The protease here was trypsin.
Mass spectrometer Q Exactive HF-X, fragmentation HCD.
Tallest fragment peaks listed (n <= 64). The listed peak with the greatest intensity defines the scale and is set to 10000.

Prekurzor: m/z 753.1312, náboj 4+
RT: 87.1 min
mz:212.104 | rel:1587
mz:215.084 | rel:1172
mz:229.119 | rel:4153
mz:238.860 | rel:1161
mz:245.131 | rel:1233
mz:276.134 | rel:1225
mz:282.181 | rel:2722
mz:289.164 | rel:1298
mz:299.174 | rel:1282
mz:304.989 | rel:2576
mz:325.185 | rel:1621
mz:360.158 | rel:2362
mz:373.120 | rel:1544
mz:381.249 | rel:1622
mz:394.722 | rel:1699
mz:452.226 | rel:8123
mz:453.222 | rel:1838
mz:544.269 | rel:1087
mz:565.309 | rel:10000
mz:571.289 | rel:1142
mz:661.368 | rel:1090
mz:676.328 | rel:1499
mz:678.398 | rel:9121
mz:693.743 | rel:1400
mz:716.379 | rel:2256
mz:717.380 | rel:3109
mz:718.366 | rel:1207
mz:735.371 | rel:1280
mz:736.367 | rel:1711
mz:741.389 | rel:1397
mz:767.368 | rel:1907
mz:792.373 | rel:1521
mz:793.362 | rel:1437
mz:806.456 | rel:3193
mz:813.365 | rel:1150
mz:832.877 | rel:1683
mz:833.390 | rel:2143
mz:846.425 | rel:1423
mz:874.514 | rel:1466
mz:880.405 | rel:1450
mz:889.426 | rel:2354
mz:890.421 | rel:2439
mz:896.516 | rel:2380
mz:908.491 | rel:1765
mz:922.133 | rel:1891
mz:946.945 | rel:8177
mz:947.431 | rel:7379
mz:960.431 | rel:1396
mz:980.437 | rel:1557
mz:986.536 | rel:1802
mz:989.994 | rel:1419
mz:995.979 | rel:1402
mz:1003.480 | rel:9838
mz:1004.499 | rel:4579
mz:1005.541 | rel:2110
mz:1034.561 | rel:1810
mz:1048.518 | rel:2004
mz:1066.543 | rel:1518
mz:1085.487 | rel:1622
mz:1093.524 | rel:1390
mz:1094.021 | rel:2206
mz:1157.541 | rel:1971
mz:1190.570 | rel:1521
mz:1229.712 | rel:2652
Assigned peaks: 289.164 y2 +NR; 452.226 y3 +Y; 565.309 y4 +L; 678.398 y5 +I; 806.456 y6 +Q; 846.425 y21 3+; 229.119 b2 +DL; 360.158 b3 +M; 889.426 b15 2+; 946.945 b16 2+ +D; 1003.480 b17 2+ +I; 661.368 y5-NH3; 986.536 y8-H2O; 1093.524 b19-H2O 2+; 1094.021 b19-NH3 2+; 1157.541 b20-H2O 2+; 245.131 internal LM
Best hit: DLMLMSHLQENIQHSDIPTQILYNR
Confidence in the match: probable, 90%
Runners-up: none in contention
Theoretical neutral mass: 3008.4848 Da
Precursor error: +3.6 ppm
Matched intensity: 44%
Precursor neutral mass: 3008.496 Da